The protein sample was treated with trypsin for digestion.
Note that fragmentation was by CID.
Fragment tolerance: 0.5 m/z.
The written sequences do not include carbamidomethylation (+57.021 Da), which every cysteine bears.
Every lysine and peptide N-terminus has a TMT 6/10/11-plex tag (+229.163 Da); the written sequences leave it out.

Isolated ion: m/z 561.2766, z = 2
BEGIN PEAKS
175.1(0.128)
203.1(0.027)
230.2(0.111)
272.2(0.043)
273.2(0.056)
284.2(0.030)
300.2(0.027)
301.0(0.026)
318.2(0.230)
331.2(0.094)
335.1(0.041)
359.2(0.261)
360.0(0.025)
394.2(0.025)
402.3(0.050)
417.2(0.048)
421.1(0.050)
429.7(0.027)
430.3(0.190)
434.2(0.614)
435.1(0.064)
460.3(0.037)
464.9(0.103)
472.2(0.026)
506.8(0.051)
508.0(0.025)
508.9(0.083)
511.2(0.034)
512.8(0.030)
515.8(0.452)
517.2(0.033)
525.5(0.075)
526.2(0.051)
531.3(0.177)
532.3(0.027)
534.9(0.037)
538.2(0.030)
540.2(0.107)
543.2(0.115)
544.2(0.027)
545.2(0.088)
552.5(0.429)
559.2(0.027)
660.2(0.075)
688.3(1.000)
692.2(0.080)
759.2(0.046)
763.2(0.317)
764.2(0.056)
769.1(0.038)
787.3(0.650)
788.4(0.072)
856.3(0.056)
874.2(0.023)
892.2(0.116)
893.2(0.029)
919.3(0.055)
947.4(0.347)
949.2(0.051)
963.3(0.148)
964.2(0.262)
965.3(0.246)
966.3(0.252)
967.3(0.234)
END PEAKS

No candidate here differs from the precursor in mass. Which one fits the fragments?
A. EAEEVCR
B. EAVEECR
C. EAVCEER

A; EAEEVCR. The number of matched b and y ions is 11 for A, 8 for B and 6 for C.

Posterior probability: 98%
Matched peaks: y1 175.1, y2 335.1, y3 434.2, y5 692.2, y6 763.2, b1 359.2, b2 430.3, b3 559.2, b4 688.3, b5 787.3, b6 947.4, y2-NH3 318.2, y3-NH3 417.2, y4-H2O 545.2, a1 331.2, a2 402.3, a3 531.3, prec-H2O++ 552.5, y3 iso1 435.1, y6 iso1 764.2, b5 iso1 788.4